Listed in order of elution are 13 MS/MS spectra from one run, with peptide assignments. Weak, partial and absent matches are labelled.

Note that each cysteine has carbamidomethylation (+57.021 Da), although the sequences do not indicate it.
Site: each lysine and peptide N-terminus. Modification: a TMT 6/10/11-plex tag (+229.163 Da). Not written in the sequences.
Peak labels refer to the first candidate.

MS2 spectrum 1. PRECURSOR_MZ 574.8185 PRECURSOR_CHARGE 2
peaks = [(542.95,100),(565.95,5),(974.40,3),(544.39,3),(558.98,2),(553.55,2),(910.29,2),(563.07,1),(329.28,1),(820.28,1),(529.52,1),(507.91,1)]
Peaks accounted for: precursor-H2O^2 565.95; b7 974.40
Possible identities:
1. VAAM(+15.99)LQDR: 80%

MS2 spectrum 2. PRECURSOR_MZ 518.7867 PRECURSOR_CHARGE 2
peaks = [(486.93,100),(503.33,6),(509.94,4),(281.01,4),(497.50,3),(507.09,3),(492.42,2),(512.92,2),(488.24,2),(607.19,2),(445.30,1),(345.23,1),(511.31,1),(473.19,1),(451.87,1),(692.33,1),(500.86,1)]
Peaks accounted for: b2 492.42; precursor-H2O^2 509.94
Possible identities:
1. DM(+15.99)LGSLR: 65%
2. EEGFGLR: 5%
Different peptides fit this precursor.

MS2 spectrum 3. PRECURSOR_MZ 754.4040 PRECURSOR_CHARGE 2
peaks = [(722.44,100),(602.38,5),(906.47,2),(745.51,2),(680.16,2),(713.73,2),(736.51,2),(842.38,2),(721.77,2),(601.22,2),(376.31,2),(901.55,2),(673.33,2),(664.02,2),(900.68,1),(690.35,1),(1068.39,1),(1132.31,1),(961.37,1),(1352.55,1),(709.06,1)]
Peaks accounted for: y1 376.31; y3 602.38; precursor-H2O^2 745.51; b6 906.47
Possible identities:
1. GLM(+15.99)CQAPEK: 90%
PTMs: oxidation on M3
Theoretical neutral mass: 1506.7940 Da
From protein: Leucine-rich repeat transmembrane protein FLRT3 (FLRT3, Q9NZU0)

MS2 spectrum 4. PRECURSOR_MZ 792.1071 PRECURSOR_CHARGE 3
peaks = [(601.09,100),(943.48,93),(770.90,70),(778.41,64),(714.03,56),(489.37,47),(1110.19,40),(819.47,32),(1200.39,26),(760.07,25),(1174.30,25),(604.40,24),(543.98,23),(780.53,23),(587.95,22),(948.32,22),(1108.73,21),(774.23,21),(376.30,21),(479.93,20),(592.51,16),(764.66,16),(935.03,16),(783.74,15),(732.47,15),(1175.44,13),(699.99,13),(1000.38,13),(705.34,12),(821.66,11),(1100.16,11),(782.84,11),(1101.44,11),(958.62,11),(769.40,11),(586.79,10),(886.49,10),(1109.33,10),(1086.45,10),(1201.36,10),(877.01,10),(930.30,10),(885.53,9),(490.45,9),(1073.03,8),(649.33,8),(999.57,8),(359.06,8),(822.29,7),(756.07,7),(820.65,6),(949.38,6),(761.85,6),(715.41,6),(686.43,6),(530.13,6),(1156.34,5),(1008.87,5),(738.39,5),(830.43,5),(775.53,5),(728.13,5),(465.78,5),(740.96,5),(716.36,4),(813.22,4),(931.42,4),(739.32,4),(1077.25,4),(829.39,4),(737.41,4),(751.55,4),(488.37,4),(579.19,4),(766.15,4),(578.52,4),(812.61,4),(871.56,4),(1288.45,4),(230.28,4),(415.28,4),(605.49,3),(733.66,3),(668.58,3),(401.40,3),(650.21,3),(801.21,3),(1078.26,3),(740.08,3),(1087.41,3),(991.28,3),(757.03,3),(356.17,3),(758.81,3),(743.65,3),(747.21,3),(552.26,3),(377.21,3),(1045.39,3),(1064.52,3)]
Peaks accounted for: y1 376.30; y1 iso1 377.21; b3^2 415.28; b4^2 479.93; y2 489.37; y2 iso1 490.45; b5^2 543.98; y8^2 587.95; b6^2 601.09; y3 604.40; y3 iso1 605.49; b7^2 649.33; y10-H2O^2 699.99; b8^2 714.03; y4-NH3 715.41; y4 732.47; y4 iso1 733.66; b9-H2O^2 769.40; b9^2 778.41; y5 819.47; y5 iso1 820.65; b11-H2O^2 877.01; b12^2 943.48; b4 958.62; b13^2 or y13-NH3^2 1000.38
Possible identities:
1. EKLEQNPEESQDIK: 99%
PTMs: only the fixed ones
Theoretical neutral mass: 2373.2996 Da
From protein: POU domain, class 5, transcription factor 1 (POU5F1, Q01860)

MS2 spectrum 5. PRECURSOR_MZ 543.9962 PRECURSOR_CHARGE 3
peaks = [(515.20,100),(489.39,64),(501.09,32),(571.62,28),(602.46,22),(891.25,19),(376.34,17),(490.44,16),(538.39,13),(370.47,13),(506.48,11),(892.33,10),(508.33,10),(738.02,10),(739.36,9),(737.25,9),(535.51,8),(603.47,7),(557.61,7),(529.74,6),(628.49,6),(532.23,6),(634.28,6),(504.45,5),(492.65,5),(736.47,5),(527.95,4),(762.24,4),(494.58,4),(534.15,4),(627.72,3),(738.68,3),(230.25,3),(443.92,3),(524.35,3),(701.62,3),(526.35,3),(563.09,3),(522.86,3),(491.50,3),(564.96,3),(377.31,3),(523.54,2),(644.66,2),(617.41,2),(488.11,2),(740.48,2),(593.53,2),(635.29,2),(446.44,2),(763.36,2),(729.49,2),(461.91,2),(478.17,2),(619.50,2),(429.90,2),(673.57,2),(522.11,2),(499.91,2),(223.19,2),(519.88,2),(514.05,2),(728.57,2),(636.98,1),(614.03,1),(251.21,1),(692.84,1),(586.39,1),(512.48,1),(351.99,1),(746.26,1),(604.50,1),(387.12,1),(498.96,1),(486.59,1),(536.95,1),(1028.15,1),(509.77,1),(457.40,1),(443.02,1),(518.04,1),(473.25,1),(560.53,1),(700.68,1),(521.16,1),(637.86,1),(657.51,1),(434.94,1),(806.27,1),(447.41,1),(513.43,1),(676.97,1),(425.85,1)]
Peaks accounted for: y4^2 370.47; y1 376.34; y1 iso1 377.31; b5^2 446.44; y2 489.39; y2 iso1 490.44; b2 or b6-NH3^2 506.48; b6^2 515.20; precursor-H2O^3 538.39; b7^2 571.62; y3 602.46; y3 iso1 603.47; b3-NH3 617.41; b3 634.28; b3 iso1 635.29; y4 739.36; y4 iso1 740.48; b5 891.25; b5 iso1 892.33
Possible identities:
1. YLQQEHIIK: 99%
PTMs: only the fixed ones
Theoretical neutral mass: 1628.9656 Da
From protein: Coiled-coil domain-containing protein 186 (CCDC186, Q7Z3E2)

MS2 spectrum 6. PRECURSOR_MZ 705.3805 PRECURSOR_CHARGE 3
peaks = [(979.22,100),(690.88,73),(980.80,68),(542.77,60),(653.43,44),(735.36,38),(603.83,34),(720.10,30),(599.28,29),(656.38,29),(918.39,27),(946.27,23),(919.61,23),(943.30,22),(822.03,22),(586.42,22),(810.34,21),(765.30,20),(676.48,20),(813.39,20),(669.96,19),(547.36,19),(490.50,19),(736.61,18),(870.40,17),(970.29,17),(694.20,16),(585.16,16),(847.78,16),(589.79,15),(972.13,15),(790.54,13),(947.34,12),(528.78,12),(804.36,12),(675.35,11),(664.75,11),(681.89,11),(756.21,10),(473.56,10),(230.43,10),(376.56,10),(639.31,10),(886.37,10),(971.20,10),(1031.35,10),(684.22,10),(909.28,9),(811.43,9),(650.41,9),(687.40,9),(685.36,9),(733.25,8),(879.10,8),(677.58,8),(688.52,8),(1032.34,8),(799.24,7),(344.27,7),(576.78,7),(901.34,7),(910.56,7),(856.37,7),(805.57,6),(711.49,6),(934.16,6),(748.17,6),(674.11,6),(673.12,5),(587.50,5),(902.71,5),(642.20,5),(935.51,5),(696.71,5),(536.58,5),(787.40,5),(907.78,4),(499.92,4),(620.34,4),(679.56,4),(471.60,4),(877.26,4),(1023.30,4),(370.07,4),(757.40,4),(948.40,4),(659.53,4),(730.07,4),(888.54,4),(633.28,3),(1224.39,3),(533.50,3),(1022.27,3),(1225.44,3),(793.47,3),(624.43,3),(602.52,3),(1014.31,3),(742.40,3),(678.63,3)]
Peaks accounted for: y1 376.56; y2 490.50; b8^2 542.77; y7^2 585.16; b4 586.42; b4 iso1 587.50; y3 676.48; y3 iso1 677.58; b5 687.40; b11^2 720.10; y10^2 765.30; b12^2 or y11-H2O^2 813.39; b13^2 870.40; y13^2 907.78; y5 918.39
Possible identities:
1. AAVDTCVHLNQWNK: 99%
PTMs: only the fixed ones
Theoretical neutral mass: 2113.1144 Da
From protein: WD repeat-containing protein 35 (WDR35, Q9P2L0)

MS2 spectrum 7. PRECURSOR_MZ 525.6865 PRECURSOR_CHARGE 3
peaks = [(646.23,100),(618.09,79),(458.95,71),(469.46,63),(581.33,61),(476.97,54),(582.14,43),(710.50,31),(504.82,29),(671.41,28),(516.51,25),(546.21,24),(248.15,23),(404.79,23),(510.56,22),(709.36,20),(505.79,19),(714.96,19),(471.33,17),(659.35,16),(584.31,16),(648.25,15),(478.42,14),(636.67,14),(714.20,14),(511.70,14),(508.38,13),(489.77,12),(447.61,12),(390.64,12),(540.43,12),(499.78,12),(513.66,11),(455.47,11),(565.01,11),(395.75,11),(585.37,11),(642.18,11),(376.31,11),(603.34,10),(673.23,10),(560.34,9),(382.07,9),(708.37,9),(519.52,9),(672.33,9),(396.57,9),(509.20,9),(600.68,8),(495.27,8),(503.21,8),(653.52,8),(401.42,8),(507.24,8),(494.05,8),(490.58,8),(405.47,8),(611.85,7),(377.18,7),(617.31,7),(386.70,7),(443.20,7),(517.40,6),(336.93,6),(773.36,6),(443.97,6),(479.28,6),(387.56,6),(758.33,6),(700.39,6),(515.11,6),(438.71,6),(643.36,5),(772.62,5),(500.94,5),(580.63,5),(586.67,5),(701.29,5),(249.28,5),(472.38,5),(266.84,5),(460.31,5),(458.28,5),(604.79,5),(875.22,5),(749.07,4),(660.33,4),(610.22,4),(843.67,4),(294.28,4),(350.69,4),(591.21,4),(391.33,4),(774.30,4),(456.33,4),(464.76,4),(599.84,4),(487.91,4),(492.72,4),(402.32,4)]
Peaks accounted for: y1 376.31; b4^2 458.95; b5^2 508.38; y3 560.34; b6^2 565.01; b7^2 600.68; y4 659.35; y4 iso1 660.33; b2 700.39
Possible identities:
1. KITDVLAK: 90%
PTMs: only the fixed ones
Theoretical neutral mass: 1574.0376 Da
From protein: Protein CMSS1 (CMSS1, Q9BQ75)

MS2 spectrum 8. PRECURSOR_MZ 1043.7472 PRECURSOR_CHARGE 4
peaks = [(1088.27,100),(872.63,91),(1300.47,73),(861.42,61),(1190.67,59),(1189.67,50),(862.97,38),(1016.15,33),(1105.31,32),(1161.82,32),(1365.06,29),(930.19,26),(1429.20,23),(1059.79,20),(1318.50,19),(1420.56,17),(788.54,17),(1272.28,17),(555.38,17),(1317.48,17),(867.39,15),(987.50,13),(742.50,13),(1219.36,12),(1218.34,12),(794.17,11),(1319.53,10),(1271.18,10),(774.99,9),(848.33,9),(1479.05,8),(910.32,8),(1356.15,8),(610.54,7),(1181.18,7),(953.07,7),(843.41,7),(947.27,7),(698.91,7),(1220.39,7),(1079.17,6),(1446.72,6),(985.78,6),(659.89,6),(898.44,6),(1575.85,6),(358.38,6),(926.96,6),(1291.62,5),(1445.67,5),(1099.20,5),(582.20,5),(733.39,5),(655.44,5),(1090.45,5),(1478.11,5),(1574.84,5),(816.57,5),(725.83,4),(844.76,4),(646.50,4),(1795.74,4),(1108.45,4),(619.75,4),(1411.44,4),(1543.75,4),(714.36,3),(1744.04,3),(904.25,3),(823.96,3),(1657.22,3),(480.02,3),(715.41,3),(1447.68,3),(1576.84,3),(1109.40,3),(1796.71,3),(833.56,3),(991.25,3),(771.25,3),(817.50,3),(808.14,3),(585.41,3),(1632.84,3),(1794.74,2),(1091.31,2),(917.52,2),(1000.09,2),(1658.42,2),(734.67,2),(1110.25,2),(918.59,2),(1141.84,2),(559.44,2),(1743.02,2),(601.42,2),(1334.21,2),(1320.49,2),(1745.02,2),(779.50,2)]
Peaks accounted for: b6 733.39; b7 861.42; y16^2 987.50; y8 1108.45; y8 iso1 1109.40; y21^2 1189.67; b10 1218.34; y22^2 1271.18; y35^3 1272.28; b11-NH3 1300.47; b11 1317.48; b12 1445.67; b15 1794.74
Possible identities:
1. QGSGSSQPMEVQEGYGFGSGDDPYSSAEPHVSGVKR: 90%
PTMs: only the fixed ones
Theoretical neutral mass: 4170.9595 Da
From protein: Transcription intermediary factor 1-beta (TRIM28, Q13263)

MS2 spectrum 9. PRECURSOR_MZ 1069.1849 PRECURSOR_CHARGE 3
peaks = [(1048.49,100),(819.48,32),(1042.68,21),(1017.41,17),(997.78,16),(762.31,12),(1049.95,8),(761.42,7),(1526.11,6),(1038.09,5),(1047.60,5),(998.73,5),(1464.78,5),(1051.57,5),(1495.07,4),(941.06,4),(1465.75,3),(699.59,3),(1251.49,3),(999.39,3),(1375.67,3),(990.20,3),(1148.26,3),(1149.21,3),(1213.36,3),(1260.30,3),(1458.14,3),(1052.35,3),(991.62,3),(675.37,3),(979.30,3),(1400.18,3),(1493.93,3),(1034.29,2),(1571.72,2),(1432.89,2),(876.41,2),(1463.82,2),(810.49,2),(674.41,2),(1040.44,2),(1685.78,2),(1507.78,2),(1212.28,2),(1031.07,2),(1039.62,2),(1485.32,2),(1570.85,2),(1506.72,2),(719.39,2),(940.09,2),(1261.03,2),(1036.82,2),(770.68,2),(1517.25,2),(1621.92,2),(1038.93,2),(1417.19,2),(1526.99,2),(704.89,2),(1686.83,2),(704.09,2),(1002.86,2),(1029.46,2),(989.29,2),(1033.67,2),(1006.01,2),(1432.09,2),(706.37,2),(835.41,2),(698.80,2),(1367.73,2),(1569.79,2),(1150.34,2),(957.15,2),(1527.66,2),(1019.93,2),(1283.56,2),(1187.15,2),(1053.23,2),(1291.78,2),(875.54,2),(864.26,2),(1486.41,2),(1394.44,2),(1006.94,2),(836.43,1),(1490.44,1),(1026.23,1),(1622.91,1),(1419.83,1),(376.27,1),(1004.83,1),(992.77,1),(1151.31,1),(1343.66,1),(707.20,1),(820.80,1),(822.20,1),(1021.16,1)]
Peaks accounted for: b9^2 761.42; b12^2 940.09; b13^2 997.78; b14^2 1048.49
Possible identities:
1. DIANYNKEDDIEDTM(+15.99)EESGWK: 90%
PTMs: oxidation on M15
Theoretical neutral mass: 3204.5377 Da
From protein: Transmembrane 9 superfamily member 4 (TM9SF4, Q92544)

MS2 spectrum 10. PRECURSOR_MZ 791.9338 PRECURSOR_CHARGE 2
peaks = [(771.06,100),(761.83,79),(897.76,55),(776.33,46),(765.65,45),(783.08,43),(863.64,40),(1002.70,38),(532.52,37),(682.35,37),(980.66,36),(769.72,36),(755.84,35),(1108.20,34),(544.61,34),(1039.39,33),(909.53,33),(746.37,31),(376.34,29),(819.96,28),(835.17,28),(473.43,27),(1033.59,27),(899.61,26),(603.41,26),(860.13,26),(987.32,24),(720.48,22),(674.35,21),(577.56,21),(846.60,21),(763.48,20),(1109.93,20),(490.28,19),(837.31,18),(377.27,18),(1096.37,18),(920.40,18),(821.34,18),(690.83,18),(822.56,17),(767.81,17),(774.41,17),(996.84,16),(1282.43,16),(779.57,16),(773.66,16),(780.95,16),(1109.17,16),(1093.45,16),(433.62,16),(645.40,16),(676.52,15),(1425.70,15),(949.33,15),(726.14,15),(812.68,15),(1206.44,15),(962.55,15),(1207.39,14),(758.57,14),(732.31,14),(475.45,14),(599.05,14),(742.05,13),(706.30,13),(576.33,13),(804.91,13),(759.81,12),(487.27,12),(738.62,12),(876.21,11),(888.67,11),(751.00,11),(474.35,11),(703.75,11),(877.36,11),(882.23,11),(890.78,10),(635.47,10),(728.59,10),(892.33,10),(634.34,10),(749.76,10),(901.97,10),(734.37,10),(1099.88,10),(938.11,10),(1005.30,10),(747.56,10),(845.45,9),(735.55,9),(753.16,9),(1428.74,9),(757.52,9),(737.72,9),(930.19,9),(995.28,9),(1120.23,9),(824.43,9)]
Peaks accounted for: y8^2 475.45; b2 487.27; b3 634.34; y6 720.48; a4 734.37; precursor-H2O^2 783.08; y7 821.34; b5-H2O 845.45; b5 863.64; y8 949.33
Possible identities:
1. AWFQTPYATIR: 90%
PTMs: only the fixed ones
Theoretical neutral mass: 1581.8507 Da
From protein: Chromodomain Y-like protein 2 (CDYL2, Q8N8U2)

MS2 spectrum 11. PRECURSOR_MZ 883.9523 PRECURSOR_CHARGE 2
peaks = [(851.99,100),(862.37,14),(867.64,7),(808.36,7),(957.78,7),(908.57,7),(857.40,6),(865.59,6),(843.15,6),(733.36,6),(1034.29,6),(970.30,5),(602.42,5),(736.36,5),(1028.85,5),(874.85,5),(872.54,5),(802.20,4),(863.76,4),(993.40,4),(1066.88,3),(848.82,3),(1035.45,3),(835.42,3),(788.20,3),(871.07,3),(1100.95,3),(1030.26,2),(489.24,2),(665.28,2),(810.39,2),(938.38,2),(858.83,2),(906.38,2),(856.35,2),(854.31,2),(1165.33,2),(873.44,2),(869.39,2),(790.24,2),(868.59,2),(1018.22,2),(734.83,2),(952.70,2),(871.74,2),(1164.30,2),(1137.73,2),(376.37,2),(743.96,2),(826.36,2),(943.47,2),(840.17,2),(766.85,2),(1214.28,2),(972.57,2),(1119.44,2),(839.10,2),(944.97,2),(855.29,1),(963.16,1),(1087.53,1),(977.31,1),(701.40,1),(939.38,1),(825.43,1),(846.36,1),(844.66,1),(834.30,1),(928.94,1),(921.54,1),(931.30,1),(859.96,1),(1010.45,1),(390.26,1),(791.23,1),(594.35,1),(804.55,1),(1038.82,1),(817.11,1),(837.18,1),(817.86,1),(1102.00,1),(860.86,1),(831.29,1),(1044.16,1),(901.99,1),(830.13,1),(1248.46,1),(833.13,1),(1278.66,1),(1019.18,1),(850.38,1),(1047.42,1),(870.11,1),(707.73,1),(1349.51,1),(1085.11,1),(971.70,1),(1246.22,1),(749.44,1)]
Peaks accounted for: b2 489.24; b3 602.42; b4 733.36
Possible identities:
1. CVLMPM(+15.99)PSLGFNR: 55%
2. CVLM(+15.99)PMPSLGFNR: 35%
The doubt is over which residue is modified.
From protein: Protein YIPF4 (YIPF4, Q9BSR8)

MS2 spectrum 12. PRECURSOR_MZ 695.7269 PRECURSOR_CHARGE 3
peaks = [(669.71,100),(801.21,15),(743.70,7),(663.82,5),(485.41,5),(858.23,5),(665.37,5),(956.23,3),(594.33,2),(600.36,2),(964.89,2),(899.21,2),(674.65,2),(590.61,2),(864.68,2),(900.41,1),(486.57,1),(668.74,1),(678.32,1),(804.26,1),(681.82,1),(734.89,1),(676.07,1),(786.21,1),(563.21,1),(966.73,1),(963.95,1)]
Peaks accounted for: y4 485.41; y4 iso1 486.57; b11^2 743.70; b12^2 801.21; b13^2 858.23; y8 899.21; b15^2 956.23
Possible identities:
1. QIFSVILRPSDDNPVR: 99%
PTMs: only the fixed ones
Theoretical neutral mass: 2084.1581 Da
From protein: DNA-directed RNA polymerase III subunit RPC1 (POLR3A, O14802)

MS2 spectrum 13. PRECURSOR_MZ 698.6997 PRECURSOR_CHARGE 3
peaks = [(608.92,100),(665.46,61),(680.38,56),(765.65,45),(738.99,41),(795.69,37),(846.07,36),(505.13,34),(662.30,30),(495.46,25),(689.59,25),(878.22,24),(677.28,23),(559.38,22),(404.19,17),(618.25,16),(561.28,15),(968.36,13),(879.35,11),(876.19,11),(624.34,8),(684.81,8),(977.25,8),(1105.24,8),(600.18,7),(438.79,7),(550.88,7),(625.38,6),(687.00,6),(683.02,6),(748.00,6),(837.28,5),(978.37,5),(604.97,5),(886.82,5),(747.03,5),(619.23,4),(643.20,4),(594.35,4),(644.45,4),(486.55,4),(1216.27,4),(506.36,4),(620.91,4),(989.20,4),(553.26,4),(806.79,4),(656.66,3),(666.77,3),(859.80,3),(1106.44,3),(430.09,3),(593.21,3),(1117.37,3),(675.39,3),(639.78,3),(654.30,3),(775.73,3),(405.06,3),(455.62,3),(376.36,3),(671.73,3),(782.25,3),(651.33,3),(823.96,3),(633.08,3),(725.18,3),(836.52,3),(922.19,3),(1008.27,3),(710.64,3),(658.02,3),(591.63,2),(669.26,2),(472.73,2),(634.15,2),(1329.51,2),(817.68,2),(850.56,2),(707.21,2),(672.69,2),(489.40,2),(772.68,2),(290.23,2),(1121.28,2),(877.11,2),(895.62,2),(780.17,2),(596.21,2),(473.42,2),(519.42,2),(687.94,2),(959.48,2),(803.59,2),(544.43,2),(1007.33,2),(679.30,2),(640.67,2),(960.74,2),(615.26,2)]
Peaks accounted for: y3 404.19; y3 iso1 405.06; b7^2 495.46; y4 505.13; b8^2 559.38; b9^2 608.92; y5 618.25; y5 iso1 619.23; b10^2 665.46; b11^2 738.99; b12^2 795.69; b13^2 846.07; b6 876.19; b6 iso1 877.11; y7 878.22; y7 iso1 879.35; b7 989.20; b8 1117.37; b10 1329.51
Possible identities:
1. MSADNQLQVIFITNDR: 99%
PTMs: only the fixed ones
Theoretical neutral mass: 2093.0778 Da
From protein: Exosome complex exonuclease RRP44 (DIS3, Q9Y2L1)

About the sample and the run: The analysed material came from Homo sapiens. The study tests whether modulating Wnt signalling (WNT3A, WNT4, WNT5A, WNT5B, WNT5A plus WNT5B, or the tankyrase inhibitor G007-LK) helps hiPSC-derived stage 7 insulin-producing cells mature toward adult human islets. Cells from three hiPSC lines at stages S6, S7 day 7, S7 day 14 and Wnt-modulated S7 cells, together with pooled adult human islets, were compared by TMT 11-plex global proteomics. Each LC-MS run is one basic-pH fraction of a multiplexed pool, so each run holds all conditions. Sample details: run type: fraction series; material: hiPSC-derived pancreatic endocrine cells and adult pancreatic islets (mixed in TMT pool); extract: basic pH reversed-phase peptide fraction. Protein cleavage by trypsin. Instrument = Orbitrap Fusion; fragmentation = CID. The fragment scans are low resolution (about ±0.5 m/z).